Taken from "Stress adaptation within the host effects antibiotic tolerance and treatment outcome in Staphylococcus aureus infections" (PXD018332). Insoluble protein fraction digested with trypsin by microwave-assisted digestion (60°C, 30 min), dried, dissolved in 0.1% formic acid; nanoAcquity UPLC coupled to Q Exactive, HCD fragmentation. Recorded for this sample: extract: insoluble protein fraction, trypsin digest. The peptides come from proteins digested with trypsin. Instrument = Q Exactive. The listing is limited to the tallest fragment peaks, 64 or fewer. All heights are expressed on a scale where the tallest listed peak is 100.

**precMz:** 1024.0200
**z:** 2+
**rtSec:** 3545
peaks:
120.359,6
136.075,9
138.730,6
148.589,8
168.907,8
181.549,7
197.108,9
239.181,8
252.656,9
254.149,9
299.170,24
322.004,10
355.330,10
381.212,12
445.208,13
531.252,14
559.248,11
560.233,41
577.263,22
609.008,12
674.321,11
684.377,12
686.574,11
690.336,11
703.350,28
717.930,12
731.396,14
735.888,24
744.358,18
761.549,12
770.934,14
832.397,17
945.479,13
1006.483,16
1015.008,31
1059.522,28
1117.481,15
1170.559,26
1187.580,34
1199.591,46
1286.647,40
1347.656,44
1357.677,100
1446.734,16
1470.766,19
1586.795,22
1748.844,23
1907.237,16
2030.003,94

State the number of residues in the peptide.
Peptide length = 18 residues.

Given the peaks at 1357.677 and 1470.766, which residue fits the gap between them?
Measured gap 113.089 versus residue mass 113.084: a match to leucine or isoleucine (L/I).

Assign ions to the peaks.
381.212 y3 +YAK, 703.350 y6 +HAN, 832.397 y7 +E, 945.479 y8 +I, 1059.522 y9 +N, 1187.580 y10 +Q, 1286.647 y11 +V, 1357.677 y12 +A, 1470.766 y13 +I, 735.888 y13^2, 1748.844 y15 +YD, 299.170 b3 +QGI, 577.263 b5 +YD, 690.336 b6 +I, 1170.559 y10-17, 445.208 b4-17, 559.248 b5-18, 560.233 b5-17, 744.358 b7-17, 1015.008 prec-18^2, 136.075 immonium Y

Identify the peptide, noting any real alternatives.
- QGIYDIAVQNIEHANYAK, 99%

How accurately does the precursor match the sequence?
Calc. m/z 1024.0158, error +4.1 ppm.